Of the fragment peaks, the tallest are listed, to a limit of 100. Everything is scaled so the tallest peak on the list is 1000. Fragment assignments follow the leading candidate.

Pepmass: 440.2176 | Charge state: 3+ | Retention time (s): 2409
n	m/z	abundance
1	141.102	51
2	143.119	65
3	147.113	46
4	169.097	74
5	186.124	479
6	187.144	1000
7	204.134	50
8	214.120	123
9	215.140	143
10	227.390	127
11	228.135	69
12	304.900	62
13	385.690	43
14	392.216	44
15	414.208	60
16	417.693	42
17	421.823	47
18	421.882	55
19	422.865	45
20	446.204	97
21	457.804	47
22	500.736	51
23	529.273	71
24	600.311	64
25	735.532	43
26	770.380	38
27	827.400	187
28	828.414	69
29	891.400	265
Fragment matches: 147.113 y1 +K; 204.134 y2 +G; 392.216 y4 +ST; 529.273 y5 +H; 600.311 y6 +A; 417.693 y8^2 +SM[Oxidation]; 891.400 y9 +G; 446.204 y9^2; 215.140 b2 +TL; 186.124 y2-H2O; 770.380 y8-CH4SO; 827.400 y9-CH4SO; 414.208 y9-CH4SO^2; 187.144 a2; 214.120 int NV; 228.135 int LN
Plausible peptides:
- TLNVGSM[Oxidation]AHSTGK 99%
Precursor mass error: -2.8 ppm
Share of listed intensity explained: 78%
Bond coverage: 8 of 12
Residues whose order the peaks leave open: T1-L2, N3-V4, S6-M7, S10-T11

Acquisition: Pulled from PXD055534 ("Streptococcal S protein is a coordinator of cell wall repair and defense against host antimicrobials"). Taxon: Streptococcus pneumoniae D39. Enzyme used for proteolysis: trypsin. Source instrument: Orbitrap Exploris 480.